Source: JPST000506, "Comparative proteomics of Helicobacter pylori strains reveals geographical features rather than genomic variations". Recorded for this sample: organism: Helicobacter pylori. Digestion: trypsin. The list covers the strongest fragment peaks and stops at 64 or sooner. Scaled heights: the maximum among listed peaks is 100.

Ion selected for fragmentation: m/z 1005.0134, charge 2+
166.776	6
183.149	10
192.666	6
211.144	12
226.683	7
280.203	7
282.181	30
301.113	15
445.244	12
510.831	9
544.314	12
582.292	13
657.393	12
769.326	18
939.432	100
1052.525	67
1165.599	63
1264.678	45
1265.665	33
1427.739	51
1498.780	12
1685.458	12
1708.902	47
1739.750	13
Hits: {"NGEPLAYVLLGIMYENGR": "90%"}
Molecular formula: C90H141N23O27S | Mass error: +1.7 ppm | Explained intensity: 85% | Bonds covered: 8 of 17 | Measured neutral mass: 2008.012 Da
Peak annotations: 183.149 int. PL-CO | 211.144 int. PL | 282.181 int. PLA | 301.113 b3 | 445.244 int. PLAY | 544.314 int. PLAYV | 582.292 b6 | 657.393 int. PLAYVL | 769.326 y6 | 939.432 y8 | 1052.525 y9 | 1165.599 y10 | 1264.678 y11 | 1427.739 y12 | 1498.780 y13 | 1708.902 y15